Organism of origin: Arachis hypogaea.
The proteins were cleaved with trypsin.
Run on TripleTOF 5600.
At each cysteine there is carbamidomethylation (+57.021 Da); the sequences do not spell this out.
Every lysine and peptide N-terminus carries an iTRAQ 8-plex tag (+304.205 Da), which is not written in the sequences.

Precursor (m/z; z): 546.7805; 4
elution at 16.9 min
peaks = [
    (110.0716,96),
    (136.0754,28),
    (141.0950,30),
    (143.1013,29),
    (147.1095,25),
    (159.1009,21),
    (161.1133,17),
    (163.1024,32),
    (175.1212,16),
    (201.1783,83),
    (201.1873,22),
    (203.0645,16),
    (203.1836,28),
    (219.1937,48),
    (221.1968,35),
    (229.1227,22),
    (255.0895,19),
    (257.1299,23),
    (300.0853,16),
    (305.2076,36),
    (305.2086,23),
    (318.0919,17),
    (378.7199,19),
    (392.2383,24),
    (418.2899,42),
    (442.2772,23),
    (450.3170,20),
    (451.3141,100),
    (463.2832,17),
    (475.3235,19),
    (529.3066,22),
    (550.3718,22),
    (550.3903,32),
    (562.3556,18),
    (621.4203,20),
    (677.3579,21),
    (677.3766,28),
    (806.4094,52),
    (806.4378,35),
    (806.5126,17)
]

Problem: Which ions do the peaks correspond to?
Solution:
mz,ion
318.09,int DSD
418.29,b1
451.31,y1
475.32,b2
550.39,y2
562.36,b3
621.42,y3
677.38,b4
806.41,b5
806.51,y6

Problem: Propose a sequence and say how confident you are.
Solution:
- LGSDELDSDAAGGAAVK: 99%

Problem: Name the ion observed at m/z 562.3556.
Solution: The m/z 562.3556 peak is b3, meaning the first 3 residues (LGS), charge 1+.

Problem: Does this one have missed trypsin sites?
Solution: None were missed.